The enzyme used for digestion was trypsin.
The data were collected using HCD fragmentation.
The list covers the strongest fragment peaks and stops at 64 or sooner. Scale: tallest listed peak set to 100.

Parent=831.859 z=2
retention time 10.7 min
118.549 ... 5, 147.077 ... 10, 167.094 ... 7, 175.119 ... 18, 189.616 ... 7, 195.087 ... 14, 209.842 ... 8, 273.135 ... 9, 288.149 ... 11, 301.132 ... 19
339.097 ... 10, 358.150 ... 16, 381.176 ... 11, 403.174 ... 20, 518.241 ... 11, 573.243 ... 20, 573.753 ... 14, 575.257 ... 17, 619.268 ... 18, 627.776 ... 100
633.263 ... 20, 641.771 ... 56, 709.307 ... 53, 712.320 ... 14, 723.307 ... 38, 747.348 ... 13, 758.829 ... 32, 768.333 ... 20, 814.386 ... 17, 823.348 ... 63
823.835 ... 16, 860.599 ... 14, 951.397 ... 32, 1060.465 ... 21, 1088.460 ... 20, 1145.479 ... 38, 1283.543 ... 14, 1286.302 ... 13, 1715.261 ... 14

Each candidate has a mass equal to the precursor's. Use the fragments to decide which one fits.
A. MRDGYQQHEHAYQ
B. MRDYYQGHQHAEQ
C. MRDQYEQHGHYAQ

Candidate C: MRDQYEQHGHYAQ. Matched b and y ions: 9 for A, 4 for B and 15 for C.

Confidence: confident, 99%
Assigned peaks: 147.077 y1; 167.094 internal HG-CO; 195.087 internal HG; 273.135 internal HY-CO; 288.149 b2; 301.132 internal HY; 358.150 internal GHY; 381.176 y3; 403.174 b3; 518.241 y4; 573.243 b9²⁺; 575.257 y5; 633.263 b10-NH3²⁺; 641.771 b10²⁺; 712.320 y6; 723.307 b11²⁺; 758.829 b12²⁺; 823.348 b6; 951.397 b7; 1060.465 a8; 1088.460 b8; 1145.479 b9